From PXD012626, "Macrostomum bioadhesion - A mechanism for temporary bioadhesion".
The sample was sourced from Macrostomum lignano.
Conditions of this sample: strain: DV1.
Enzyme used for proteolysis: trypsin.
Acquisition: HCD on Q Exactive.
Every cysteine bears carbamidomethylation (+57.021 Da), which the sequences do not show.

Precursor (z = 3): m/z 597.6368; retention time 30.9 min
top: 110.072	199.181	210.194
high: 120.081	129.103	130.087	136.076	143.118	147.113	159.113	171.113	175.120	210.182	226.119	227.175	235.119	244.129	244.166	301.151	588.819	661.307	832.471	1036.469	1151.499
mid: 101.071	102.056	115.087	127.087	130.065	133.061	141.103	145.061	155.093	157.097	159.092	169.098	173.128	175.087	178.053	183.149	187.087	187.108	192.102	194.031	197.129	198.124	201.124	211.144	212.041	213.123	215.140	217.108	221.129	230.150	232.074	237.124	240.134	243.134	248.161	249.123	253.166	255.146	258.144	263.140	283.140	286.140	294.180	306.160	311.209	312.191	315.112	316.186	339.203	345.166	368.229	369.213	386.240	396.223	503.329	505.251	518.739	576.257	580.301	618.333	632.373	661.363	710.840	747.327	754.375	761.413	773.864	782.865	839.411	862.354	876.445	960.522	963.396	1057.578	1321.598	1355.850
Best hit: ILGSVGIDCDEERVTK (secure)
Molecular formula: C74H127N21O28S; Monoisotopic mass: 1789.8880 Da; Mass error: +0.3 ppm; Intensity explained: 37%; Neutral mass: 1789.889 Da; Order taken from the database: G3-S4, G6-I7, R13-V14
Peak assignments:
immonium E 102.056
y1-H2O 129.103
y1-NH3 130.087
y1 147.113
a2 199.181
internal GSV-H2O 226.119
b2 227.175
y2-H2O 230.150
internal LGS-H2O 240.134
internal GSV 244.129
y2 248.161
internal LGS 258.144
internal GID 286.140
internal GSVG 301.151
y4 503.329
y8^2 518.739
y9^2 576.257
y5 632.373
y11^2 661.307
y12^2 710.840
y6 761.413
y14-H2O^2 773.864
y14^2 782.865
y15^2 839.411
y7 876.445
y8 1036.469
y9 1151.499
y11 1321.598